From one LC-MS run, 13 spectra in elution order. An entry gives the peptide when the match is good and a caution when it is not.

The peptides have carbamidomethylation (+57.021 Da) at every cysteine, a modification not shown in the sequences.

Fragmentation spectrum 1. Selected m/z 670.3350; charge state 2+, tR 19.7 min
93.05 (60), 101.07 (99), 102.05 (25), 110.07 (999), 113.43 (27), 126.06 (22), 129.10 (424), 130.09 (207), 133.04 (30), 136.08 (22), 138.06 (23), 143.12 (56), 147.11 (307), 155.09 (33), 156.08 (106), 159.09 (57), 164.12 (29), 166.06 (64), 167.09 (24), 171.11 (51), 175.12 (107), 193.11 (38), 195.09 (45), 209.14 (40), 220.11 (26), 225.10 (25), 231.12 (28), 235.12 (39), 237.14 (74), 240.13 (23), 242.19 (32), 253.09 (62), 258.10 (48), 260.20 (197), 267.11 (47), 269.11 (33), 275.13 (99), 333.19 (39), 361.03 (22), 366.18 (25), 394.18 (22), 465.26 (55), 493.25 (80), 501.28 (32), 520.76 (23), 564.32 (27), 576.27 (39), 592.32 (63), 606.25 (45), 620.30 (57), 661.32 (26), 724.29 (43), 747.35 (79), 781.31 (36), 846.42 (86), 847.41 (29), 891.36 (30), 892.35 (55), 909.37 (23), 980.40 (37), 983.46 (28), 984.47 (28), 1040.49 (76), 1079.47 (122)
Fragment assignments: 147.11 [y1 +K], 260.20 [y2 +I], 747.35 [y6], 846.42 [y7 +V], 983.46 [y8 +H], 1040.49 [y9 +G], 520.76 [y9(2+)], 620.30 [y11(2+) +AQ], 171.11 [b2 +VA], 493.25 [b5 +QGH], 592.32 [b6 +V], 1079.47 [b10], 129.10 [y1-H2O], 130.09 [y1-NH3], 242.19 [y2-H2O], 576.27 [y10-NH3(2+)], 143.12 [a2], 465.26 [a5], 564.32 [a6], 661.32 [parent-NH3(2+)], 167.09 [int GH-CO], 195.09 [int GH], 209.14 [int HV-CO], 237.14 [int HV], 101.07 [imm Q], 102.05 [imm E], 110.07 [imm H], 984.47 [y8+i]
Ranking:
#1 VAQGHVNEEDIK selected as M+1 0.99
PTMs: none
Formula: C56H91N17O21
Share of listed intensity explained: 69%
Measured neutral mass: 1338.655 Da (M+1 peak)

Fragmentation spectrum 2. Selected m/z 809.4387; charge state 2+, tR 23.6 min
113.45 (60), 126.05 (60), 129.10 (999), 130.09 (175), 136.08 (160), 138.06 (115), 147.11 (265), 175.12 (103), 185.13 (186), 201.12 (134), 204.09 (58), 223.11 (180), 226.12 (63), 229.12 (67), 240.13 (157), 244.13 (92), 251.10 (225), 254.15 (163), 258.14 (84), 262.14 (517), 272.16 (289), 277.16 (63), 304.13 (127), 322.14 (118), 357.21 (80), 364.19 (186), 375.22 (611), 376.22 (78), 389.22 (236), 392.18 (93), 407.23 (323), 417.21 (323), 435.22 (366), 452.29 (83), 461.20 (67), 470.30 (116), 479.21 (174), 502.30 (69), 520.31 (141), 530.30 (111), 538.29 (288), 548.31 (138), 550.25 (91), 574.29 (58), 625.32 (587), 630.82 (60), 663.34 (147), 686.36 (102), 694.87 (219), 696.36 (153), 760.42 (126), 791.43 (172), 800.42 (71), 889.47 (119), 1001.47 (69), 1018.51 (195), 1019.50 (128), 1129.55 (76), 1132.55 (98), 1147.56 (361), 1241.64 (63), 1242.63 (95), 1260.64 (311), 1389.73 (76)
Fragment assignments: 147.11 [y1 +K], 376.22 [y3 +TQ], 760.42 [y6 +LRD], 889.47 [y7 +E], 1018.51 [y8 +E], 1147.56 [y9 +E], 574.29 [y9(2+)], 1260.64 [y10 +L], 630.82 [y10(2+)], 694.87 [y11(2+) +K], 229.12 [b2 +VE], 357.21 [b3 +K], 470.30 [b4 +L], 1241.64 [b10], 129.10 [y1-H2O], 130.09 [y1-NH3], 258.14 [y2-NH3], 1129.55 [y9-H2O], 1242.63 [y10-H2O], 686.36 [y11-NH3(2+)], 452.29 [b4-H2O], 663.34 [b11-NH3(2+)], 201.12 [a2], 800.42 [parent-NH3(2+)]
Ranking:
#1 VEKLEEELRDTQK selected as M+1 0.90
PTMs: none
Formula: C68H117N19O26
Share of listed intensity explained: 36%
Measured neutral mass: 1616.863 Da (M+1 peak)

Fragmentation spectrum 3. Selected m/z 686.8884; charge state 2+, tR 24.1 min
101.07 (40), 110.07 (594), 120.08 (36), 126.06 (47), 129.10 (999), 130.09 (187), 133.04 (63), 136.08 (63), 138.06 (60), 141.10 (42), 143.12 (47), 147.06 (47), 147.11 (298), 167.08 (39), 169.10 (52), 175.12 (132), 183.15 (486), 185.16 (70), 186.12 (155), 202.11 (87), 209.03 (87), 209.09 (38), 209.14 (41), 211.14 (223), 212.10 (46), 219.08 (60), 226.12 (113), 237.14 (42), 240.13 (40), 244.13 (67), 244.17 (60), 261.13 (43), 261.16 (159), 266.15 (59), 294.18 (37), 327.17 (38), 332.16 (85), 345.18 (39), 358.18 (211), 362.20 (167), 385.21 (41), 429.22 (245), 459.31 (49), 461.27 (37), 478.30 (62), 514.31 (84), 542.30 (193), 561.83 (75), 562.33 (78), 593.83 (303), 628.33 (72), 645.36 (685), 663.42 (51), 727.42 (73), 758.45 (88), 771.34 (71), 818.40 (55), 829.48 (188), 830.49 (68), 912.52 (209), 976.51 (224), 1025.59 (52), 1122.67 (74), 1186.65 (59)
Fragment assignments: 147.11 [y1 +K], 261.16 [y2 +N], 362.20 [y3 +T], 461.27 [y4 +V], 645.36 [y6 +PS], 758.45 [y7 +L], 829.48 [y8 +A], 976.51 [y9 +M(ox)], 1186.65 [y11 +PI], 593.83 [y11(2+)], 186.12 [b2 +GK], 727.42 [b7], 129.10 [y1-H2O], 130.09 [y1-NH3], 244.13 [y2-NH3], 345.18 [y3-NH3], 628.33 [y6-NH3], 912.52 [y9-CH4SO], 1025.59 [y10-CH4SO], 561.83 [y11-CH4SO(2+)], 169.10 [b2-NH3], 266.15 [b3-NH3], 663.42 [b7-CH4SO], 332.16 [int IM(ox)A], 358.18 [int PIM(ox)], 385.21 [int PSVT], 429.22 [int PIM(ox)A], 542.30 [int PIM(ox)AL], 562.33 [y11-CH4SO(2+)+i]
Ranking:
#1 GKPIM(ox)ALPSVTNK selected as M+1 0.99
PTMs: oxidation on M5
Formula: C60H106N16O18S
Share of listed intensity explained: 62%
Protein: Uncharacterized protein (M513_01126, A0A085MKZ7)
Residues: 384-396
Measured neutral mass: 1371.762 Da (M+1 peak)

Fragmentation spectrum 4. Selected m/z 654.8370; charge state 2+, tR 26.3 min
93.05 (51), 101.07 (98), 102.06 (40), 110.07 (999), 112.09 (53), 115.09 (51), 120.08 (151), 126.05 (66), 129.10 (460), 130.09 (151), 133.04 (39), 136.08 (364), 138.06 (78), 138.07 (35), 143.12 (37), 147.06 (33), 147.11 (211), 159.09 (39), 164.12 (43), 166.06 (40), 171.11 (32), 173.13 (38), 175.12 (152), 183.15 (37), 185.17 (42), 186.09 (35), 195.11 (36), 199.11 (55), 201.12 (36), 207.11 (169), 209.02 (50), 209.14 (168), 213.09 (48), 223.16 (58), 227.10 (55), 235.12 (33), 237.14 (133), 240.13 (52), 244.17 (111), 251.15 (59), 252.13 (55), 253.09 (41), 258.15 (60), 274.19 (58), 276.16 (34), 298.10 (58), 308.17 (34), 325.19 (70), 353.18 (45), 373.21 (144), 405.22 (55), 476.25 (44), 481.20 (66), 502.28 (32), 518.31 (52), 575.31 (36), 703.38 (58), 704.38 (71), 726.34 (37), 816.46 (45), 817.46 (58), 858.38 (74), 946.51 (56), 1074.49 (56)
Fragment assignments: 175.12 [y1 +R], 476.25 [y4 +TEA], 575.31 [y5 +V], 703.38 [y6 +Q], 816.46 [y7 +I], 207.11 [a2], 101.07 [imm Q], 102.06 [imm E], 112.09 [imm R-NH3], 120.08 [imm F], 704.38 [y6+i], 817.46 [y7+i]
Ranking:
#1 FSQEIQVTEAR selected as M+1 0.70
#2 something unlisted 0.30
Measured neutral mass: 1307.659 Da (M+1 peak)

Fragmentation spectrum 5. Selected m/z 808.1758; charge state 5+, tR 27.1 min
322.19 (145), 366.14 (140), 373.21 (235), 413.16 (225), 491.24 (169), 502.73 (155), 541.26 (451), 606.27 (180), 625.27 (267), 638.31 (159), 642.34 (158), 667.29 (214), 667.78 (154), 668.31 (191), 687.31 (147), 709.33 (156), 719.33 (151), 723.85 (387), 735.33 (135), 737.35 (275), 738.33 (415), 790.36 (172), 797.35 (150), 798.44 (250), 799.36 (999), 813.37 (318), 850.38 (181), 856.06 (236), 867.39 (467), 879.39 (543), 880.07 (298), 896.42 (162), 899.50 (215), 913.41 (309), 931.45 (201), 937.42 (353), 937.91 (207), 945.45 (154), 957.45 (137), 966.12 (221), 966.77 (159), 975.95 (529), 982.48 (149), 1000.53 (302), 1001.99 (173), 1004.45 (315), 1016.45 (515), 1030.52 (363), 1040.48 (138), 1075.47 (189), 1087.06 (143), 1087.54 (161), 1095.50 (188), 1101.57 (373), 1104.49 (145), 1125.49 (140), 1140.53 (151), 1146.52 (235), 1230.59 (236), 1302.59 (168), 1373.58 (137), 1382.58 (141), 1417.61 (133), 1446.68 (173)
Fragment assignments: 738.33 [y6], 867.39 [y7 +E], 1004.45 [y8 +H], 502.73 [y8(2+)], 1075.47 [y9 +A], 1146.52 [y10 +A], 1302.59 [y12 +GV], 1417.61 [y13 +D], 709.33 [y13(2+)], 813.37 [y15(2+) +HA], 975.95 [y18(2+) +PVE], 856.06 [y23(3+)], 913.41 [y25(3+) +TA], 966.12 [y27(3+) +SA], 982.48 [b10], 1095.50 [y20-H2O(2+)]
Ranking:
#1 GKPTGPTVDESASATAENDEKPVEHADGVAAHEATEFDR selected as M+1 0.80
#2 GKPTGPTVDESASATAEN(deam)DEKPVEHADGVAAHEATEFDR 0.05
Measured neutral mass: 4035.843 Da (M+1 peak)

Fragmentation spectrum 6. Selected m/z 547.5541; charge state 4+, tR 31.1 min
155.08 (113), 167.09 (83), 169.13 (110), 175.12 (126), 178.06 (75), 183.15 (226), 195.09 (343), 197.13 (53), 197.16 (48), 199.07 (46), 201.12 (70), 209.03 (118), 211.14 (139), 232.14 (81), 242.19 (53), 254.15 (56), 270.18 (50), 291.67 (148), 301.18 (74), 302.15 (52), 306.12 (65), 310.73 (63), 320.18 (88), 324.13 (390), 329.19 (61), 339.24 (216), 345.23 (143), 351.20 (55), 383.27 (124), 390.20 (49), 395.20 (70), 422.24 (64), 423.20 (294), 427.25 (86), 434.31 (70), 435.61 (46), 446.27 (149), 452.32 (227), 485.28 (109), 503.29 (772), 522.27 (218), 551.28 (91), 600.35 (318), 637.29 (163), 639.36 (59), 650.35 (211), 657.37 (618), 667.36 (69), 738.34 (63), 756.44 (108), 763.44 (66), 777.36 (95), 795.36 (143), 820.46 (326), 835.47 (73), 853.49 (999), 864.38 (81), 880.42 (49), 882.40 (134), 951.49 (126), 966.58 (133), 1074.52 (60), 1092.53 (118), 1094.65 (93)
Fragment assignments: 175.12 [y1 +R], 232.14 [y2 +G], 345.23 [y3 +L], 446.27 [y4 +T], 503.29 [y5 +G], 600.35 [y6 +P], 657.37 [y7 +G], 329.19 [y7(2+)], 756.44 [y8 +V], 853.49 [y9 +P], 427.25 [y9(2+)], 966.58 [y10 +I], 1094.65 [y11 +K], 435.61 [y13(3+) +PI], 195.09 [b2 +GH], 324.13 [b3 +E], 423.20 [b4 +V], 522.27 [b5 +V], 637.29 [b6 +D], 738.34 [b7 +T], 795.36 [b8 +G], 882.40 [b9 +S], 1092.53 [b11 +PI], 667.36 [b13(2+) +KI], 485.28 [y5-H2O], 291.67 [y6-H2O(2+)], 639.36 [y7-H2O], 320.18 [y7-H2O(2+)], 835.47 [y9-H2O], 306.12 [b3-H2O], 777.36 [b8-H2O], 864.38 [b9-H2O], 1074.52 [b11-H2O], 167.09 [a2], 395.20 [a4], 155.08 [int GP], 169.13 [int PV-CO], 183.15 [int PI-CO], 197.13 [int PV], 211.14 [int PI], 242.19 [int IK], 254.15 [int PVG], 339.24 [int PIK], 351.20 [int PVGP], 452.32 [int PIKI]
Ranking:
#1 GHEVVDTGSPIKIPVGPGTLGR selected as M+1 0.99
PTMs: none
Formula: C96H160N28O30
Share of listed intensity explained: 82%
Measured neutral mass: 2186.187 Da (M+1 peak)

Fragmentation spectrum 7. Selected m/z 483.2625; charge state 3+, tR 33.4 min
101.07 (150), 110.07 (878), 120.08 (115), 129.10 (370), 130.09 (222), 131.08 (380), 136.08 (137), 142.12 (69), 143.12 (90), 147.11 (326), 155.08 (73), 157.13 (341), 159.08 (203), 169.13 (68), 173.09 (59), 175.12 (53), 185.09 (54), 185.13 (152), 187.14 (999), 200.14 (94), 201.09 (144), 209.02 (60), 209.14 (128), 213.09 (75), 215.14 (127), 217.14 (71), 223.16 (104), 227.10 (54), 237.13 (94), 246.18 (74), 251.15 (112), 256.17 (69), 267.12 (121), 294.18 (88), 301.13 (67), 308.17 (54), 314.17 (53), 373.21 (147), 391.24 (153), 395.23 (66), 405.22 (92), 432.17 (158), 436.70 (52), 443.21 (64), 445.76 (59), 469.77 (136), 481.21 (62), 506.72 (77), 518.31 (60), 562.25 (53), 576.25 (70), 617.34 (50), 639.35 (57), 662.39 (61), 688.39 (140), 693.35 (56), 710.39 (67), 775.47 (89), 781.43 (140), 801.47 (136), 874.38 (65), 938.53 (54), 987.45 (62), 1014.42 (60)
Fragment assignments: 147.11 [y1 +K], 246.18 [y2 +V], 688.39 [y6], 801.47 [y7 +L], 938.53 [y8 +H], 469.77 [y8(2+)], 215.14 [b2 +TI], 129.10 [y1-H2O], 130.09 [y1-NH3], 187.14 [a2], 314.17 [int LAE], 432.17 [int MYH], 443.21 [int LAEE], 110.07 [imm H], 136.08 [imm Y]
Ranking:
#1 TIMYHLAEELVK selected as M+1 0.99
PTMs: none
Formula: C66H107N15O19S
Share of listed intensity explained: 45%
Protein: glucuronosyltransferase (M513_02687, A0A085MH87)
Residues: 38-49
Measured neutral mass: 1446.766 Da (M+1 peak)

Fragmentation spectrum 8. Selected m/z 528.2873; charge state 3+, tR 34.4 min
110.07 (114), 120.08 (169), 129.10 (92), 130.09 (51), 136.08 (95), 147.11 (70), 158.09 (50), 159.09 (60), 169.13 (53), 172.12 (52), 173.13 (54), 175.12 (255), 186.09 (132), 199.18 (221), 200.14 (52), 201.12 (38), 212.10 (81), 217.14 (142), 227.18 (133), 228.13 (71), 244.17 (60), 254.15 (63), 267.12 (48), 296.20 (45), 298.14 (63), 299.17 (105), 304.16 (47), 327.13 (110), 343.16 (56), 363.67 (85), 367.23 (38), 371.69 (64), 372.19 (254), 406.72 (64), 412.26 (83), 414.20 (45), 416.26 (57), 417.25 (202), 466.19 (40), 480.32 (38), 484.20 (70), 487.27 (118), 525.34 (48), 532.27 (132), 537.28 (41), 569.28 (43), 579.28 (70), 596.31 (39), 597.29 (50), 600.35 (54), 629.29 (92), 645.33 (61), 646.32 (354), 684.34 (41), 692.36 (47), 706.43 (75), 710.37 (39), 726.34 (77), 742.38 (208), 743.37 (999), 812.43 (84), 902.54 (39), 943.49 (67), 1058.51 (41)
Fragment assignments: 175.12 [y1 +R], 304.16 [y2 +Q(deam)], 417.25 [y3 +L], 532.27 [y4 +D], 646.32 [y5 +N], 743.37 [y6 +P], 372.19 [y6(2+)], 943.49 [y8 +SL], 1058.51 [y9 +D], 227.18 [b2 +II], 525.34 [b5 +ANL], 158.09 [y1-NH3], 629.29 [y5-NH3], 726.34 [y6-NH3], 363.67 [y6-NH3(2+)], 710.37 [b7-NH3], 199.18 [a2], 173.13 [int SL-CO], 186.09 [int AN], 200.14 [int NL-CO], 201.12 [int SL], 212.10 [int PN], 228.13 [int NL], 299.17 [int IAN], 327.13 [int PND], 343.16 [int NLD], 414.20 [int ANLD]
Ranking:
#1 IIANLDSLPNDLQ(deam)R 0.99
PTMs: deamidation on Q13
Formula: C68H115N19O24
Share of listed intensity explained: 60%
Measured neutral mass: 1581.840 Da

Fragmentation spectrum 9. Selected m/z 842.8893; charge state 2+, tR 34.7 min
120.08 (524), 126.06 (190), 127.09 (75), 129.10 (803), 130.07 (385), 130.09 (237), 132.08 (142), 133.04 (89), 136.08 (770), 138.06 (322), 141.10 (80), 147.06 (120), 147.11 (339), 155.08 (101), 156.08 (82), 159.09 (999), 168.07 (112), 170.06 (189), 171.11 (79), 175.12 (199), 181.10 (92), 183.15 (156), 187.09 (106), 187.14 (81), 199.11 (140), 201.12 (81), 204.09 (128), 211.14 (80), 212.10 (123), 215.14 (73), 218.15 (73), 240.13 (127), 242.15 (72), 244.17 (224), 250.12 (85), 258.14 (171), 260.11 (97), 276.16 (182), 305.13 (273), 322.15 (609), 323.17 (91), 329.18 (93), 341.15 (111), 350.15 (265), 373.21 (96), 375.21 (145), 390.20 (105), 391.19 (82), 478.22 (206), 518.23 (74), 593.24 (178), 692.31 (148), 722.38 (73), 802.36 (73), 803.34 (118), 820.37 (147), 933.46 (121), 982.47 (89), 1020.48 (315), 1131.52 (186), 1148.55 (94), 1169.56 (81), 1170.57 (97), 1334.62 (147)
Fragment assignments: 147.11 [y1 +K], 276.16 [y2 +E], 478.22 [y4 +SD], 593.24 [y5 +D], 692.31 [y6 +V], 820.37 [y7 +Q], 933.46 [y8 +I], 1020.48 [y9 +S], 1148.55 [y10 +Q], 1334.62 [y11 +W], 350.15 [b2 +WY], 129.10 [y1-H2O], 130.09 [y1-NH3], 258.14 [y2-H2O], 802.36 [y7-H2O], 803.34 [y7-NH3], 1131.52 [y10-NH3], 322.15 [a2], 201.12 [int SI], 242.15 [int IQ], 329.18 [int QSI], 136.08 [imm Y], 159.09 [imm W]
Ranking:
#1 WYWQSIQVDSDEK selected as M+1 0.99
PTMs: none
Formula: C77H106N18O25
Share of listed intensity explained: 53%
Protein: Histidine acid phosphatase (M513_04754, A0A085MB15)
Residues: 288-300
Measured neutral mass: 1683.764 Da (M+1 peak)

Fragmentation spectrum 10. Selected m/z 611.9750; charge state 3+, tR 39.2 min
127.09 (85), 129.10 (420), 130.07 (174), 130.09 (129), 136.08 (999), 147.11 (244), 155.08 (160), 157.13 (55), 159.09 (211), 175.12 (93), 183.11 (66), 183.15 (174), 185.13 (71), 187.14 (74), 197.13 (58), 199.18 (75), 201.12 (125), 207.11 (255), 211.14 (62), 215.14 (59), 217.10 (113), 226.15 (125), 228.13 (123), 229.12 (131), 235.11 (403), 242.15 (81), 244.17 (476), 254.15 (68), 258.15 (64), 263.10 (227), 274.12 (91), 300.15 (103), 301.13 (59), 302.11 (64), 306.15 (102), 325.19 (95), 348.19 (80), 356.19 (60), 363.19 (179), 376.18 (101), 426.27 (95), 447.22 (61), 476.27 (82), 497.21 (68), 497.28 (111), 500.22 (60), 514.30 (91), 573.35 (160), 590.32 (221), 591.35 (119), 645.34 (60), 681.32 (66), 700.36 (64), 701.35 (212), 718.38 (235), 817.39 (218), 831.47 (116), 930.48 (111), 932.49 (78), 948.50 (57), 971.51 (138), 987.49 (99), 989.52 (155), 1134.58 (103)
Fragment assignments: 147.11 [y1 +K], 363.19 [y3 +SE], 476.27 [y4 +L], 590.32 [y5 +N], 718.38 [y6 +Q], 831.47 [y7 +L], 989.52 [y9 +GT], 263.10 [b2 +FD], 376.18 [b3 +I], 447.22 [b4 +A], 681.32 [b6 +YA], 129.10 [y1-H2O], 130.09 [y1-NH3], 258.15 [y2-H2O], 700.36 [y6-H2O], 701.35 [y6-NH3], 971.51 [y9-H2O], 1134.58 [y10-H2O], 235.11 [a2], 348.19 [a3], 157.13 [int IA-CO], 183.11 [int LS-H2O], 185.13 [int IA], 187.14 [int TL-CO], 197.13 [int TL-H2O], 201.12 [int LS], 215.14 [int TL], 228.13 [int NL], 229.12 [int DI], 242.15 [int LQ], 300.15 [int DIA], 306.15 [int AYA], 356.19 [int LQN], 136.08 [imm Y]
Ranking:
#1 FDIAYAYGTLQNLSEK selected as M+1 0.99
PTMs: none
Formula: C84H125N19O27
Share of listed intensity explained: 59%
Measured neutral mass: 1832.903 Da (M+1 peak)

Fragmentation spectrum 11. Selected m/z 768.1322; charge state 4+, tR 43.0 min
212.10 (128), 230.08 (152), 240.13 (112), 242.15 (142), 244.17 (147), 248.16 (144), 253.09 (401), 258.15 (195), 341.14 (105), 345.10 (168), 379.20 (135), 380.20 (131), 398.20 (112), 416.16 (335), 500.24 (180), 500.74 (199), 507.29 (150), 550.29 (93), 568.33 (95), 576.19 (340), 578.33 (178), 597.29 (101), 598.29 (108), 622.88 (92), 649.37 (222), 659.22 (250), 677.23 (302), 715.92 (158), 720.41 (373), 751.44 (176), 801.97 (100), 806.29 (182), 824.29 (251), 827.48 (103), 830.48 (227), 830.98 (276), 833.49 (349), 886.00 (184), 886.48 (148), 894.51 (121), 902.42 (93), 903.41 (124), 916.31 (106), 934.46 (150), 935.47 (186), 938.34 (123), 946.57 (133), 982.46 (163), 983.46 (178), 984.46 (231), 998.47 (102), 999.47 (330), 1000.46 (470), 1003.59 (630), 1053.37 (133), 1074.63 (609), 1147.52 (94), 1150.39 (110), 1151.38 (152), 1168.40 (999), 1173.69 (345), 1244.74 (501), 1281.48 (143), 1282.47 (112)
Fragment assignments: 248.16 [y2 +TK], 379.20 [y3 +M], 507.29 [y4 +K], 578.33 [y5 +A], 649.37 [y6 +A], 720.41 [y7 +A], 833.49 [y8 +L], 946.57 [y9 +L], 1003.59 [y10 +G], 1074.63 [y11 +A], 1173.69 [y12 +V], 1244.74 [y13 +A], 622.88 [y13(2+)], 715.92 [y15(2+) +SV], 751.44 [y16(2+) +A], 801.97 [y17(2+) +T], 830.48 [y18(2+) +G], 894.51 [y19(2+) +Q], 253.09 [b2 +DH], 416.16 [b3 +Y], 576.19 [b4 +C], 677.23 [b5 +T], 824.29 [b6 +F], 938.34 [b7 +N], 1053.37 [b8 +D], 1168.40 [b9 +D], 1281.48 [b10 +I], 886.00 [y19-NH3(2+)], 659.22 [b5-H2O], 806.29 [b6-H2O], 1150.39 [b9-H2O], 1151.38 [b9-NH3], 230.08 [int ND], 240.13 [int ASV-H2O], 242.15 [int IQ], 258.15 [int ASV], 345.10 [int NDD], 830.98 [y18(2+)+i]
Ranking:
#1 DHYCTFNDDIQGTASVAVAGLLAAAKMTK selected as M+1 0.99
PTMs: only the fixed ones
Formula: C132H210N36O44S2
Share of listed intensity explained: 71%
Measured neutral mass: 3068.500 Da (M+1 peak)

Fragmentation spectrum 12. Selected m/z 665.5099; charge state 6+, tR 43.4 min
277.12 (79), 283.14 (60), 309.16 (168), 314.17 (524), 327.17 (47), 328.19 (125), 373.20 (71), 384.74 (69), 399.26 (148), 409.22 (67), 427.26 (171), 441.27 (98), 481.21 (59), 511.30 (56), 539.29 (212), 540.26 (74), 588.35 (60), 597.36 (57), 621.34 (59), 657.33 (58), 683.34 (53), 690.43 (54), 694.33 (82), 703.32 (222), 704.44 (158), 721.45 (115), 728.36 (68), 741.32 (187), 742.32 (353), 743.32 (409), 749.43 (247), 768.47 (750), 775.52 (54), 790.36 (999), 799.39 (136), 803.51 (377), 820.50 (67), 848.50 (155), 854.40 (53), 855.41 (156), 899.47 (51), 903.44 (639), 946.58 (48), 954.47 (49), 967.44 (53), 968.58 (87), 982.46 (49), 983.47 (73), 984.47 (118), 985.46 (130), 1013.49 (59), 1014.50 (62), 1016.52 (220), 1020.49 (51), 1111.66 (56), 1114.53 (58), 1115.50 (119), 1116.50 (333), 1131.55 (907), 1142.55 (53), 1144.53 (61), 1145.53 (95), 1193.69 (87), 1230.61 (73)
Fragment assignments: 683.34 [y7], 1142.55 [y12], 954.47 [y27(3+)], 539.29 [b5], 749.43 [b7 +PL], 848.50 [b8 +V], 799.39 [y16-NH3(2+)], 511.30 [a5], 820.50 [a8]
Ranking:
#1 RPEGVPLVFETFSWLHGIFTGACLKSEATAAAEHAGK selected as M+3 0.60
#2 something unlisted 0.40
Measured neutral mass: 3987.016 Da (M+3 peak)

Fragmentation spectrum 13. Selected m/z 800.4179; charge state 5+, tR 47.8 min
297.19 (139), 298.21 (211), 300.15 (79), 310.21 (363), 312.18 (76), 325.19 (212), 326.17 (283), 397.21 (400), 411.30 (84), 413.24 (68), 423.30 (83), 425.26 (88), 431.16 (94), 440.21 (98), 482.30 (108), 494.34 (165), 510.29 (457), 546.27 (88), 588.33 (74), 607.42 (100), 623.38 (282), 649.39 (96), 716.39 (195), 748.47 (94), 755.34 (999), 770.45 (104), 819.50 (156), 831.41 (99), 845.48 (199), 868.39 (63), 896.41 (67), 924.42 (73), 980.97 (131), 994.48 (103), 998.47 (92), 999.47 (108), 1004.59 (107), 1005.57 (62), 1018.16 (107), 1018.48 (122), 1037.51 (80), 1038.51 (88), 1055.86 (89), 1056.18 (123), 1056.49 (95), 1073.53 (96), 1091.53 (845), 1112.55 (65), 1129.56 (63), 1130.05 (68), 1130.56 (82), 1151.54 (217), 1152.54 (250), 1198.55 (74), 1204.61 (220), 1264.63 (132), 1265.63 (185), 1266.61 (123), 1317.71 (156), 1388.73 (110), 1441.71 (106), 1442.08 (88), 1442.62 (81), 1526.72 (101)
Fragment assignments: 312.18 [y2 +HR], 425.26 [y3 +L], 588.33 [y4 +Y], 716.39 [y5 +Q], 831.41 [y6 +D], 994.48 [y7 +Y], 1091.53 [y8 +P], 546.27 [y8(2+)], 1204.61 [y9 +L], 1317.71 [y10 +L], 1388.73 [y11 +A], 1266.61 [y20(2+)], 325.19 [b3 +NIP], 1073.53 [y8-H2O], 297.19 [a3], 298.21 [int ILA], 310.21 [int IPV], 411.30 [int ILAL], 423.30 [int IPVI], 494.34 [int PVILA], 607.42 [int PVILAL]
Ranking:
#1 NIPVILALIGIWYHNFFGCE(me)THALLPYDQYLHR 0.35
#2 something unlisted 0.65
Measured neutral mass: 3997.053 Da

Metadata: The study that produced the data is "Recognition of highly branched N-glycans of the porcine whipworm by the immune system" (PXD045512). The biological material was derived from Trichuris suis. Protease for the digest: trypsin. Data acquired on Q Exactive.